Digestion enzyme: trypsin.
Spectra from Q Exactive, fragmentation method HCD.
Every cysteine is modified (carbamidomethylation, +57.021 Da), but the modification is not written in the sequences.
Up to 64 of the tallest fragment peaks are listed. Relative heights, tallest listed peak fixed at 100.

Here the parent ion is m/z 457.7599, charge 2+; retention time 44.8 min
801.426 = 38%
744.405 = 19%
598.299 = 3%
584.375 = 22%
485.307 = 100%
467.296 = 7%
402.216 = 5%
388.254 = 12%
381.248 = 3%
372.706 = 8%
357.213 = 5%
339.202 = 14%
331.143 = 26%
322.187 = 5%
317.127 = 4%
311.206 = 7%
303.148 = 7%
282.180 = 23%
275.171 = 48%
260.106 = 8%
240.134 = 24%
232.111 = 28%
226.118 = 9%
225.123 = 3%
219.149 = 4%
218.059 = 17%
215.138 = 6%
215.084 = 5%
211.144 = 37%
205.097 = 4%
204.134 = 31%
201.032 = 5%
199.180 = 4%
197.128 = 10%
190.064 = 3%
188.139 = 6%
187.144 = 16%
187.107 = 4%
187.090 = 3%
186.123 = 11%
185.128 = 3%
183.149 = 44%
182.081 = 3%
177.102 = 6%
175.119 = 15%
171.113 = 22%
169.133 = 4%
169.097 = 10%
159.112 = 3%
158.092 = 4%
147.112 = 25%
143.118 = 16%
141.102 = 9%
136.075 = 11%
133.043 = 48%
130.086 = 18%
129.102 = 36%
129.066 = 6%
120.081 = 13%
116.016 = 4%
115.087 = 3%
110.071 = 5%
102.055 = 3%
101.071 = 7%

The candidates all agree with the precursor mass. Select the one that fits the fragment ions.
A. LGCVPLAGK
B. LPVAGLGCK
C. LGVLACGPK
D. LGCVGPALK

Candidate A.

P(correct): 99%
Fragment ions:
147.112	y1
204.134	y2
275.171	y3
388.254	y4
485.307	y5
584.375	y6
744.405	y7
372.706	y7^2
801.426	y8
171.113	b2
331.143	b3
129.102	y1-H2O
130.086	y1-NH3
186.123	y2-H2O
187.107	y2-NH3
143.118	a2
303.148	a3
101.071	AG-CO internal
129.066	AG internal
169.133	VP-CO internal
183.149	PL-CO internal
185.128	LA internal
190.064	GC-CO internal
197.128	VP internal
211.144	PL internal
218.059	GC internal
232.111	CV-CO internal
260.106	CV internal
282.180	PLA internal
317.127	GCV internal
339.202	PLAG internal
381.248	VPLA internal
133.043	imm(C(cam))